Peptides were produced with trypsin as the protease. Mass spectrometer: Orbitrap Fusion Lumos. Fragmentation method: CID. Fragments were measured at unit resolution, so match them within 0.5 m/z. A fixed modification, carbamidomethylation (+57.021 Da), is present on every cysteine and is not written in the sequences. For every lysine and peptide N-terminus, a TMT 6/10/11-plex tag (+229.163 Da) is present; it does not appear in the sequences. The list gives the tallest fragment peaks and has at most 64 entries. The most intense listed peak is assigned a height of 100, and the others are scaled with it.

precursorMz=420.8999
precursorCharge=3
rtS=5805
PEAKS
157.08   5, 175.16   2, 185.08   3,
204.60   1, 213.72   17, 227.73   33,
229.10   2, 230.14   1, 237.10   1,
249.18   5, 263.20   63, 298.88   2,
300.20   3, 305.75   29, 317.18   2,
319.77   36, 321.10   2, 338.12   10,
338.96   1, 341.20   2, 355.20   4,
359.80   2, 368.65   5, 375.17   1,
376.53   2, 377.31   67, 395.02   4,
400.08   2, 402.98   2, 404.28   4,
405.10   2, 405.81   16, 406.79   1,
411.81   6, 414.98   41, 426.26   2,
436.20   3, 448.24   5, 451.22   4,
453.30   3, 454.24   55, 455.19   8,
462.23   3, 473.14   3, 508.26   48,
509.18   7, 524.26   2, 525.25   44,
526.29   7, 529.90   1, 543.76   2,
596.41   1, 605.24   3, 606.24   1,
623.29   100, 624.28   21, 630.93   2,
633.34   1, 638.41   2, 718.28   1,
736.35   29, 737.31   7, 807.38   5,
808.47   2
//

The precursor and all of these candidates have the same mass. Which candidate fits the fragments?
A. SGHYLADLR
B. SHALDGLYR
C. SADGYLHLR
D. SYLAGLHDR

B, SHALDGLYR. The b and y ion matches total 6 for A, 21 for B, 4 for C and 6 for D.

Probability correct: 99%
Marked peaks: 338.12 y2+; 451.22 y3+; 508.26 y4+; 623.29 y5+; 736.35 y6+; 807.38 y7+; 404.28 y7++; 317.18 b1+; 454.24 b2+; 227.73 b2++; 525.25 b3+; 263.20 b3++; 319.77 b4++; 377.31 b5++; 405.81 b6++; 462.23 b7++; 157.08 y1-H2O+; 605.24 y5-H2O+; 436.20 b2-H2O+; 414.98 precursor-H2O+++; 455.19 b2+ 13C; 509.18 y4+ 13C; 526.29 b3+ 13C; 606.24 y5-H2O+ 13C; 624.28 y5+ 13C; 737.31 y6+ 13C; 808.47 y7+ 13C